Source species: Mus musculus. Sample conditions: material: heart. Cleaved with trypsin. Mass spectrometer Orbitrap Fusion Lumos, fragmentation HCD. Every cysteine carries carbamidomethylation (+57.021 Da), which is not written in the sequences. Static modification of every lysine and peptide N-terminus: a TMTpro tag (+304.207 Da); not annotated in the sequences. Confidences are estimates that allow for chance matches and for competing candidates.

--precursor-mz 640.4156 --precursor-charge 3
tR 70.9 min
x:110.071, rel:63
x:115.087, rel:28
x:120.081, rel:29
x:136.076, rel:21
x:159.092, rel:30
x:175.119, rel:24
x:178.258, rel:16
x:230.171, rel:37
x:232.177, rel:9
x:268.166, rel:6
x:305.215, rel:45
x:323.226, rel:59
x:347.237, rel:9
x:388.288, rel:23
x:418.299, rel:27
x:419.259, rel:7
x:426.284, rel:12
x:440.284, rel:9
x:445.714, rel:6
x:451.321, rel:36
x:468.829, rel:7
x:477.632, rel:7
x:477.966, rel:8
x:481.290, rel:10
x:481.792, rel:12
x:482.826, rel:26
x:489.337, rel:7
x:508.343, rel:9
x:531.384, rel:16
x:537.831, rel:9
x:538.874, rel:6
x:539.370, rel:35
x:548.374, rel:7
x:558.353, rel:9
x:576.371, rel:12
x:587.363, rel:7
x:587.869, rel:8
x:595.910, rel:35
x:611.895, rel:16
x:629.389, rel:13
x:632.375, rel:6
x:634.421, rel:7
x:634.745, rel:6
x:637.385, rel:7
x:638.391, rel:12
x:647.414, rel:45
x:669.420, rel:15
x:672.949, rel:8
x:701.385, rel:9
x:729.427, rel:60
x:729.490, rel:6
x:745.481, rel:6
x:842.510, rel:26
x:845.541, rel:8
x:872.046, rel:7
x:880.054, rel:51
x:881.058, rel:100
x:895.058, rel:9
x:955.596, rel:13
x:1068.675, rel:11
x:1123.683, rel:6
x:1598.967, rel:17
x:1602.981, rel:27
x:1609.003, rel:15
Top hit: NKLILPGLISSR [99%]
Elemental formula: C75[13C]14H157N19[15N]4O22
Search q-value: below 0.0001
Observed mass: 1918.225 Da
Ions assigned:
729.427 y_7
305.215 whole tag
595.910 b_5++
539.370 b_4++
482.826 b_3++
842.510 y_8
175.119 y_1
955.596 y_9
426.284 b_2++
1068.675 y_10
672.949 b_7++
419.259 b_1
632.375 y_6
634.745 precursor-NH3+++
729.490 b_8++
268.166 internal LPG